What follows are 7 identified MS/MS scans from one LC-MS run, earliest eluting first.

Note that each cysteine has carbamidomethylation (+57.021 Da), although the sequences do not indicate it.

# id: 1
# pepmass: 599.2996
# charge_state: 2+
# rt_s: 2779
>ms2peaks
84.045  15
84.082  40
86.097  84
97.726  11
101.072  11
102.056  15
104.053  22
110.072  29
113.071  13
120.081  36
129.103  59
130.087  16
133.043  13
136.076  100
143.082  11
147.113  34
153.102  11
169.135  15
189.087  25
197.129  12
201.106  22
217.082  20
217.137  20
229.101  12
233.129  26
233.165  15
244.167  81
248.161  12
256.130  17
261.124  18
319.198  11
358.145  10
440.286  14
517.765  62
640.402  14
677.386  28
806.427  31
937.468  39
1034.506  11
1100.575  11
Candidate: YPMESGTIATK
Confidence: 99%
Runners-up: n/a
Fragment ions: 147.113 [y1 +K]; 248.161 [y2 +T]; 319.198 [y3 +A]; 677.386 [y7]; 806.427 [y8 +E]; 937.468 [y9 +M]; 517.765 [y10^2 +P]; 261.124 [b2 +YP]; 129.103 [y1-H2O]; 130.087 [y1-NH3]; 233.129 [a2]; 189.087 [internal-ES-CO]; 201.106 [internal-PM-CO]; 217.082 [internal-ES]; 229.101 [internal-PM]; 358.145 [internal-PME]; 84.045 [immonium E-H2O]; 84.082 [immonium K-NH3]; 86.097 [immonium L/I]; 102.056 [immonium E]; 104.053 [immonium M]; 136.076 [immonium Y]

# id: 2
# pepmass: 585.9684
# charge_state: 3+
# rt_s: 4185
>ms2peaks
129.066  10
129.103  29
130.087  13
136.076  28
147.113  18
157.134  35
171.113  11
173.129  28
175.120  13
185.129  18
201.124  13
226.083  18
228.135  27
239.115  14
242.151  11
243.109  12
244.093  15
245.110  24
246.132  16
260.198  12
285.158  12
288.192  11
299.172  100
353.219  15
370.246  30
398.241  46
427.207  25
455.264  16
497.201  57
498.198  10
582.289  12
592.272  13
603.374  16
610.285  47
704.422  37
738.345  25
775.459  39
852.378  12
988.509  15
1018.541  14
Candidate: HTEEIQNEATTELLK
Confidence: 99%
Runners-up: n/a
Fragment ions: 147.113 [y1 +K]; 260.198 [y2 +L]; 603.374 [y5 +TEL]; 704.422 [y6 +T]; 775.459 [y7 +A]; 1018.541 [y9 +NE]; 239.115 [b2 +HT]; 497.201 [b4 +EE]; 610.285 [b5 +I]; 738.345 [b6 +Q]; 129.103 [y1-H2O]; 130.087 [y1-NH3]; 592.272 [b5-H2O]; 582.289 [a5]

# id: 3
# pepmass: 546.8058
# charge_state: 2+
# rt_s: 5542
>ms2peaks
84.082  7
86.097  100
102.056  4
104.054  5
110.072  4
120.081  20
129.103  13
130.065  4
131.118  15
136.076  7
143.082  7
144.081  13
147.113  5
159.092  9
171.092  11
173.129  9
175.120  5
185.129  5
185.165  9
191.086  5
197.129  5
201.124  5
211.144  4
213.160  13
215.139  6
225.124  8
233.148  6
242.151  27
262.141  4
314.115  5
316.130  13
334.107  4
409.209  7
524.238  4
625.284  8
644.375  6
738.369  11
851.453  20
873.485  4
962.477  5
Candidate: IQILTDFDK
Confidence: 99%
Runners-up: n/a
Fragment ions: 147.113 [y1 +K]; 262.141 [y2 +D]; 409.209 [y3 +F]; 524.238 [y4 +D]; 625.284 [y5 +T]; 738.369 [y6 +L]; 851.453 [y7 +I]; 242.151 [b2 +IQ]; 129.103 [y1-H2O]; 962.477 [y8-NH3]; 225.124 [b2-NH3]; 197.129 [internal-LT-H2O]; 215.139 [internal-LT]; 84.082 [immonium K-NH3]; 86.097 [immonium L/I]; 120.081 [immonium F]

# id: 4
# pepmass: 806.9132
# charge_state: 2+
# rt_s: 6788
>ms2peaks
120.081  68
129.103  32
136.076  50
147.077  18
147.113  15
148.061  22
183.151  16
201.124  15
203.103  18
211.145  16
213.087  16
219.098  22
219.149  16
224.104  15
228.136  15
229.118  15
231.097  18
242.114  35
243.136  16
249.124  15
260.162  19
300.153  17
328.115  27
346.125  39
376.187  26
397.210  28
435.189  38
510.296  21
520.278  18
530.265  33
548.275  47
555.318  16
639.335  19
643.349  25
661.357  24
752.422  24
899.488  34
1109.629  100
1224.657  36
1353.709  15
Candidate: ASTEDPLFLEISYK
Confidence: 99%
Runners-up: n/a
Fragment ions: 147.113 [y1 +K]; 397.210 [y3 +SY]; 510.296 [y4 +I]; 639.335 [y5 +E]; 752.422 [y6 +L]; 899.488 [y7 +F]; 1109.629 [y9 +PL]; 555.318 [y9^2]; 1224.657 [y10 +D]; 1353.709 [y11 +E]; 129.103 [y1-H2O]; 242.114 [b3-H2O]; 183.151 [internal-PL-CO]; 201.124 [internal-IS]; 203.103 [internal-TE-CO]; 211.145 [internal-PL]; 213.087 [internal-DP]; 231.097 [internal-TE]; 243.136 [internal-LE]; 328.115 [internal-TED-H2O]; 346.125 [internal-TED]; 120.081 [immonium F]; 136.076 [immonium Y]

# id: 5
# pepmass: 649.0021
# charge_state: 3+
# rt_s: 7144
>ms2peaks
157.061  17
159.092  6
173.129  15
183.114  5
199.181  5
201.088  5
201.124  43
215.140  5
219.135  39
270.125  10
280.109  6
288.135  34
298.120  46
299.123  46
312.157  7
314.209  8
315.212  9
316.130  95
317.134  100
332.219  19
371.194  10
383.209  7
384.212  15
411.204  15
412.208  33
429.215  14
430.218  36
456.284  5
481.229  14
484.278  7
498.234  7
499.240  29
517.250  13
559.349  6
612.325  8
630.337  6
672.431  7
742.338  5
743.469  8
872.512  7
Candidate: MAHLSMATTEEAIDALIK
Confidence: 90%
Runners-up: n/a
Fragment ions: 559.349 [y5]; 672.431 [y6 +I]; 743.469 [y7 +A]; 872.512 [y8 +E]; 742.338 [b7]

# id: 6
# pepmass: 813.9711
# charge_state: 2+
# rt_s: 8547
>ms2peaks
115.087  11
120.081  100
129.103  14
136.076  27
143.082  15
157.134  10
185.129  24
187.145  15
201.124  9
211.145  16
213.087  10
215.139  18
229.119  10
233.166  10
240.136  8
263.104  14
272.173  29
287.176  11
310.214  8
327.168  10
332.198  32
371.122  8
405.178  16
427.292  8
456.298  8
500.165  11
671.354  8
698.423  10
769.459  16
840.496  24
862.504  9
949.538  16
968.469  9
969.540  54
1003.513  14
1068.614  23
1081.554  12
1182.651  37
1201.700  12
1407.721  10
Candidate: LAFLNVEAALEAIPR
Confidence: 99%
Runners-up: n/a
Fragment ions: 272.173 [y2 +PR]; 456.298 [y4 +AI]; 698.423 [y6 +LE]; 769.459 [y7 +A]; 840.496 [y8 +A]; 969.540 [y9 +E]; 1068.614 [y10 +V]; 1182.651 [y11 +N]; 185.129 [b2 +LA]; 332.198 [b3 +F]; 157.134 [a2]; 115.087 [internal-AA-CO]; 143.082 [internal-AA]; 201.124 [internal-VE-CO]; 211.145 [internal-IP]; 229.119 [internal-VE]; 120.081 [immonium F]

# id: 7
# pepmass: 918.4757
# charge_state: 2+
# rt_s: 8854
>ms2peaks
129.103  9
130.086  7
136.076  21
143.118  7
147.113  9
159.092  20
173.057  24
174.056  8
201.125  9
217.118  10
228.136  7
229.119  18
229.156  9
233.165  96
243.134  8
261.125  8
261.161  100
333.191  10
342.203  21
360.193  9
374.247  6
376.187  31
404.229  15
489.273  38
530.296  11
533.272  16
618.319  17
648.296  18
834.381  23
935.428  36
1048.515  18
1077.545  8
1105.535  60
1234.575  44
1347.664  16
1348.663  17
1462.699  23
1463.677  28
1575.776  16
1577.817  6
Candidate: IFLDLEGLTWDEAWK
Confidence: 99%
Runners-up: n/a
Fragment ions: 147.113 [y1 +K]; 333.191 [y2 +W]; 404.229 [y3 +A]; 533.272 [y4 +E]; 648.296 [y5 +D]; 834.381 [y6 +W]; 935.428 [y7 +T]; 1048.515 [y8 +L]; 1105.535 [y9 +G]; 1234.575 [y10 +E]; 1347.664 [y11 +L]; 1462.699 [y12 +D]; 1575.776 [y13 +L]; 261.161 [b2 +IF]; 374.247 [b3 +L]; 489.273 [b4 +D]; 129.103 [y1-H2O]; 130.086 [y1-NH3]; 233.165 [a2]; 201.125 [internal-LD-CO]; 229.119 [internal-LD]; 243.134 [internal-LE]; 342.203 [internal-LDL]; 376.187 [internal-FLD]; 159.092 [immonium W]; 1348.663 [y11 iso1]

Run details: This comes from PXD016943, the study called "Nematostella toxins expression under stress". Species sampled: Nematostella vectensis. The study asks how abiotic stress affects venom (toxin) production in the sea anemone Nematostella vectensis from populations along a latitudinal cline. For proteomics, female polyps from a Massachusetts and a North Carolina population were exposed to a combined stress (heat, salinity, UV) or kept at control conditions, and their proteomes were compared by label-free quantification, with control and stress samples run in pairs and technical triplicates. Recorded for this sample: material: whole polyps (3 females pooled); strain: North Carolina population; treatment: control (20 °C, normal conditions). Enzyme used for proteolysis: trypsin. The peptide ions were fragmented by HCD; the mass spectrometer was Q Exactive.